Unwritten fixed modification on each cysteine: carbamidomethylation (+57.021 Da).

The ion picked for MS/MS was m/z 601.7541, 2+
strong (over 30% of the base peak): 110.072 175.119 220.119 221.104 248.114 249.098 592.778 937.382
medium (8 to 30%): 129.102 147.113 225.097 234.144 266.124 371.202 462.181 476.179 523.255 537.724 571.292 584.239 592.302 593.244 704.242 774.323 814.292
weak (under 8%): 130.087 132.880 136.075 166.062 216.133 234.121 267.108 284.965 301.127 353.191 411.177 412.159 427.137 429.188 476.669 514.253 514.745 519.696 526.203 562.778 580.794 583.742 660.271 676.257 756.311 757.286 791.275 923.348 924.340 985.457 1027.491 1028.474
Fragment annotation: 147.113 y1, 234.144 y2, 371.202 y3, 660.271 y5, 774.323 y6, 937.382 y7, 537.724 y8²⁺, 266.124 b2, 429.188 b3, 129.102 y1-H2O, 130.087 y1-NH3, 216.133 y2-H2O, 353.191 y3-H2O, 756.311 y6-H2O, 757.286 y6-NH3, 248.114 b2-H2O, 249.098 b2-NH3, 411.177 b3-H2O, 412.159 b3-NH3, 526.203 b4-NH3, 814.292 b6-H2O, 476.179 b7-H2O²⁺, 476.669 b7-NH3²⁺, 519.696 b8-H2O²⁺, 593.244 precursor-NH3²⁺, 225.097 internal-HS, 267.108 internal-EH, 301.127 internal-HY, 427.137 internal-CEH, 110.072 H immonium, 136.075 Y immonium
Leading candidate: QHYNCEHSK (very high)
Formula: C49H71N17O17S | Monoisotopic mass: 1201.4935 Da | Error: +0.2 ppm | Bonds covered: 7 of 8 | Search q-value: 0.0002 | Neutral mass: 1201.494 Da

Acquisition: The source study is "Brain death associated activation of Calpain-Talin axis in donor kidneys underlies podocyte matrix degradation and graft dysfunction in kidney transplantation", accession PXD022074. The sample material stems from Homo sapiens. Experimental condition: run type: fraction series; material: kidney cortex biopsy, pooled; fraction: gel slice 14. Protease used: trypsin. The instrument in this experiment was Q Exactive HF.